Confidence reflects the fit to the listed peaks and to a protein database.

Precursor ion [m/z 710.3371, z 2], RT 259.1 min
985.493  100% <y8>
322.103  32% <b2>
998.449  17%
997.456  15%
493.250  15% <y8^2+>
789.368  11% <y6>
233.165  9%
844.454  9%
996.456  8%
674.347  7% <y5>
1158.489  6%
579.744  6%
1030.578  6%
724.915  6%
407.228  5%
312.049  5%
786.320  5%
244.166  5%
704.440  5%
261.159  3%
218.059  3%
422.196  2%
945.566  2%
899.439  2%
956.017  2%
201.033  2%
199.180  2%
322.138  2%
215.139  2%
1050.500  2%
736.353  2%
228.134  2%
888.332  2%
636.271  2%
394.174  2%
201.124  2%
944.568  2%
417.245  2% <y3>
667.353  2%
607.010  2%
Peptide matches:
1. (+43.01)-DYIPVDQEELR (confidence 0.98)
Chemical formula: C61H94N16O23
Calculated monoisotopic mass: 1418.6678 Da
Precursor mass error: -5.7 ppm
Intensity explained: 52%
From protein: Cytoplasmic dynein 1 heavy chain 1 (DYNC1H1, Q14204)
Protein positions: 2880-2890

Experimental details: The sample is from Homo sapiens. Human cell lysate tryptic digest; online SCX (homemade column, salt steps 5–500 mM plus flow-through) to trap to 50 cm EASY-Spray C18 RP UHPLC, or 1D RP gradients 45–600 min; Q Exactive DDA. The sample: material: cell lysate tryptic digest; method: 1D RP UHPLC-MS/MS, 600 min gradient. Digestion enzyme: trypsin. Peptides were fragmented with HCD.